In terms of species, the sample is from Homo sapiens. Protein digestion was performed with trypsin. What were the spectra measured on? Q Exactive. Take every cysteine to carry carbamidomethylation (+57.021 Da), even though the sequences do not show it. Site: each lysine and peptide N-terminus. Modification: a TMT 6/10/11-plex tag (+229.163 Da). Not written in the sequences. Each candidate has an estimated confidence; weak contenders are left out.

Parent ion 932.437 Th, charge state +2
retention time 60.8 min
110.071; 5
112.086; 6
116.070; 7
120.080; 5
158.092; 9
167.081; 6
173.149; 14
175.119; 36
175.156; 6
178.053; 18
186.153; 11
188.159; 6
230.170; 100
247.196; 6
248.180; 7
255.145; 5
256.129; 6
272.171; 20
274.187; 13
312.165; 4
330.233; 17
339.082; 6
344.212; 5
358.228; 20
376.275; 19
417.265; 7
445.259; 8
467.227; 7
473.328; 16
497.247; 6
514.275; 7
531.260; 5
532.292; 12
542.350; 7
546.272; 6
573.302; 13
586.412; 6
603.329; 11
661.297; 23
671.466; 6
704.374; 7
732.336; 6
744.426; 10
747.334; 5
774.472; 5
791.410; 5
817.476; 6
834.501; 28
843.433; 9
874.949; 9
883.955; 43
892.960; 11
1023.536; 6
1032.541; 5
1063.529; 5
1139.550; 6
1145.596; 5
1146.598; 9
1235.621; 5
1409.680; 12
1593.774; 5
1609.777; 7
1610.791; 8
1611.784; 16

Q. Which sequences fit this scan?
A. QSSATSSFGGLGGGS[Phospho]VR
P(correct): 0.90

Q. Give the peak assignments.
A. immonium R-NH3 = 112.086, immonium F = 120.080, y1-NH3 = 158.092, y1 = 175.119, tag ion = 230.170, y2 = 274.187, a1 = 330.233, b1 = 358.228, a2 = 417.265, b2 = 445.259, b3 = 532.292, b4 = 603.329, b5 = 704.374, b6 = 791.410, b10 = 1139.550

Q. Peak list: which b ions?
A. b1, b2, b3, b4, b5, b6 and b10.

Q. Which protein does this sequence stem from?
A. Keratin, type I cytoskeletal 19 (KRT19, P08727), residues 8 to 24.

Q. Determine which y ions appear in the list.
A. y1 and y2.